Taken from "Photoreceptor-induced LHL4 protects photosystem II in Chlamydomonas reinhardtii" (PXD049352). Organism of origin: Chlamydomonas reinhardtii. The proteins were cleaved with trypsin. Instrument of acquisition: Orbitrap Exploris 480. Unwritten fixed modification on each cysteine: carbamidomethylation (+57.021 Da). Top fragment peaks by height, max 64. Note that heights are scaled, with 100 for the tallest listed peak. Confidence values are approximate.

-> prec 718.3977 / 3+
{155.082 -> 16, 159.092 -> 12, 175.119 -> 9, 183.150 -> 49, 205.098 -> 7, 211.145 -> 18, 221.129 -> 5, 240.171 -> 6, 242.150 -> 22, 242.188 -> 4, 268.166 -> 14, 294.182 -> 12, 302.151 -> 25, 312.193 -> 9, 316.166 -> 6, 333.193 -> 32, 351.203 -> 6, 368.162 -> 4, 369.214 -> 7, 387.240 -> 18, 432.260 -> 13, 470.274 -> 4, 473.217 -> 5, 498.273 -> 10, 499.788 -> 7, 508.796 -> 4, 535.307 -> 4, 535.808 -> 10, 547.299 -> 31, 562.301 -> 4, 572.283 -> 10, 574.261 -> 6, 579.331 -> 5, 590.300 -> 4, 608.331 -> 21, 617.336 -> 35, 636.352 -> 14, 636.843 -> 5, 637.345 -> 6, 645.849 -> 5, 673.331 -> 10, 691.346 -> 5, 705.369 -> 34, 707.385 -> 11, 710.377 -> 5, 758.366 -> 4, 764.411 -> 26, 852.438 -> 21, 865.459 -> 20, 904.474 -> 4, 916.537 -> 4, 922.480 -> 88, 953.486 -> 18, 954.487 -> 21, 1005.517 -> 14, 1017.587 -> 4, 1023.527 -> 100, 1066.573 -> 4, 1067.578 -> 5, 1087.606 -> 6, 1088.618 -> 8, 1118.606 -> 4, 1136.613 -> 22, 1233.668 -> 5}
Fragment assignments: 175.119 [y1], 242.150 [b2], 499.788 [b9-18^2], 508.796 [b9^2], 535.307 [b10-18^2], 547.299 [y5], 705.369 [y7], 852.438 [y8], 953.486 [y9], 954.487 [y9 13C], 1066.573 [y10], 1067.578 [y10 13C]
Putative peptide: LQIKPYTATALTFSAPAFGR
Match probability: 90%
Mass error: +1.5 ppm; Cleavages seen: 8 of 19; Measured neutral mass: 2152.171 Da
Further peaks fit a co-eluting peptide: FGPLTGTGAGFVWK (2+, m/z 719.38): 205.098 [b2], 302.151 [b3], 333.193 [y2], 432.260 [y3], 579.331 [y4], 636.352 [y5], 707.385 [y6], 764.411 [y7], 865.459 [y8], 922.480 [y9], 1023.527 [y10], 1136.613 [y11], 1233.668 [y12]